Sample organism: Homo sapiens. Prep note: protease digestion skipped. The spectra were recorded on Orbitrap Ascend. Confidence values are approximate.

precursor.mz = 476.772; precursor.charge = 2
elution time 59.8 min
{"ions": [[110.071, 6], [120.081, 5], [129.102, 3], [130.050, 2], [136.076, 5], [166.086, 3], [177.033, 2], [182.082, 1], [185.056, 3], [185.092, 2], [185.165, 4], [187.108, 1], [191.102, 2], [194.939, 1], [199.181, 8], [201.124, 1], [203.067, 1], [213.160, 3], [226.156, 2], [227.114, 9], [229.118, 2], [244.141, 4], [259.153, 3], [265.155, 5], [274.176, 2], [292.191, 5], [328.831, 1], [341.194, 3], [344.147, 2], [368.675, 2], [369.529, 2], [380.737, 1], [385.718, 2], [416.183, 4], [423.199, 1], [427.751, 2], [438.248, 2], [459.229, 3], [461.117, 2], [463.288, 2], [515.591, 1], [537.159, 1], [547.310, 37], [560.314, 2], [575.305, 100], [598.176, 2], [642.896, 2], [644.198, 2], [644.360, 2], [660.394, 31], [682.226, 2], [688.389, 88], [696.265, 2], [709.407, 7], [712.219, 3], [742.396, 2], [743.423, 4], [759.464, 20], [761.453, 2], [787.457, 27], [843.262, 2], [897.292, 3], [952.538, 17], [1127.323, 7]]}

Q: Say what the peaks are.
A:
110.071	immonium H
120.081	immonium F
166.086	y1
185.165	int. LV-CO
213.160	int. LV
227.114	b2-NH3
244.141	b2
265.155	y2
341.194	b3
385.718	b7-NH3 2+
438.248	b4
547.310	a5
575.305	b5
660.394	a6
688.389	b6
709.407	y6
759.464	a7
787.457	b7
952.538	precursor

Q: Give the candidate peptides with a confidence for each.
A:
1. SRPPHLVF	high

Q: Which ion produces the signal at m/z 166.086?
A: m/z 166.086 is identified as y1, representing the last residue (F), charge 1+.

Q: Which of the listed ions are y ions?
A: y1, y2 and y6.

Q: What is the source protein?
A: Arylsulfatase B (ARSB, P15848), residues 42 to 49.